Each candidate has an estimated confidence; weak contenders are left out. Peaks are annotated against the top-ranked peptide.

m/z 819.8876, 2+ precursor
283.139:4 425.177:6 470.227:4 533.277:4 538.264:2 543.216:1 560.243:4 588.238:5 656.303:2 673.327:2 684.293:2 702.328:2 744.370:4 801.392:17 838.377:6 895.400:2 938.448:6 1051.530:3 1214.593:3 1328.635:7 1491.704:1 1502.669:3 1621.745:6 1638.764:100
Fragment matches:
1638.764 → parent
801.392 → y7
1328.635 → y11
938.448 → y8
425.177 → b3
838.377 → b6
588.238 → b4
744.370 → y6
533.277 → y4
560.243 → a4
283.139 → a2
1051.530 → y9
1214.593 → y10
895.400 → b7
684.293 → b5-NH3
656.303 → y11-NH3 2+
1491.704 → y12
Sequence: FYNYLHGPNPFNR (0.99)
Mods: none
Chemical formula: C78H103N21O19
Calculated mass: 1637.7739 Da
Bonds covered: 8 of 12
Protein match: Laccase BP76 (A0A0S3AND7)
Protein positions: 438-450
Termini: one end was not made by the enzyme

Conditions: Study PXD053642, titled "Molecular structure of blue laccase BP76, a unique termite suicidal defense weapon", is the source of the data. organism=Neocapritermes taracua. The sample: material: purified blue laccase BP76 protein; extract: LysC and trypsin digest. enzyme=trypsin. Tandem mass spectra were obtained on timsTOF SCP.